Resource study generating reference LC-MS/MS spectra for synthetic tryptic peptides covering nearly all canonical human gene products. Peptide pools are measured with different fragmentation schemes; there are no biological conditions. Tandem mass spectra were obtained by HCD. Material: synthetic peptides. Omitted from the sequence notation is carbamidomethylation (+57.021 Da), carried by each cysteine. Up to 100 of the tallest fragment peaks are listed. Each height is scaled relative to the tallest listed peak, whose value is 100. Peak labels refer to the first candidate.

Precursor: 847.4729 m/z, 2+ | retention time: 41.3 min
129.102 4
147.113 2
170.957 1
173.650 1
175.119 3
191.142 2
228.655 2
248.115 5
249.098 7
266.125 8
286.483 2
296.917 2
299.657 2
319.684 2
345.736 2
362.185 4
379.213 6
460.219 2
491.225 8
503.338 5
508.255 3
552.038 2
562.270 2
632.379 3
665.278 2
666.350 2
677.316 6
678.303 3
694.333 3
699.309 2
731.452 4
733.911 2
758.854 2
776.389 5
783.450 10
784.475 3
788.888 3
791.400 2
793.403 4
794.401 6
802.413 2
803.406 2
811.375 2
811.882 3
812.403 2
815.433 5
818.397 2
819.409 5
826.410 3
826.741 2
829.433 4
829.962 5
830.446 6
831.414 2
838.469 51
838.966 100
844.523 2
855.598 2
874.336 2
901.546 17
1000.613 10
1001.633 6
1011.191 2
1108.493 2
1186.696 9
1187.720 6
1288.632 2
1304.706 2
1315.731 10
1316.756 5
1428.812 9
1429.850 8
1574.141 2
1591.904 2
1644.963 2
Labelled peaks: y1 at 175.119; y4 at 503.338; y5 at 632.379; y6 at 731.452; y7 at 844.523; y8 at 901.546; y9 at 1000.613; y10 at 1186.696; y11 at 1315.731; y12 at 1428.812; y13++ at 783.450; b2 at 266.125; b3 at 379.213; b4 at 508.255; b5 at 694.333; b6 at 793.403; b2-H2O at 248.115; b2-NH3 at 249.098; b3-NH3 at 362.185; b4-NH3 at 491.225; b5-NH3 at 677.316; prec-H2O++ at 838.469; prec-NH3++ at 838.966
Suggested sequence: QHLEWVGLVESKIR
Match confidence: firm, 99%
Theoretical neutral mass: 1692.9311 Da | Share of listed intensity explained: 66% | Precursor neutral mass: 1692.931 Da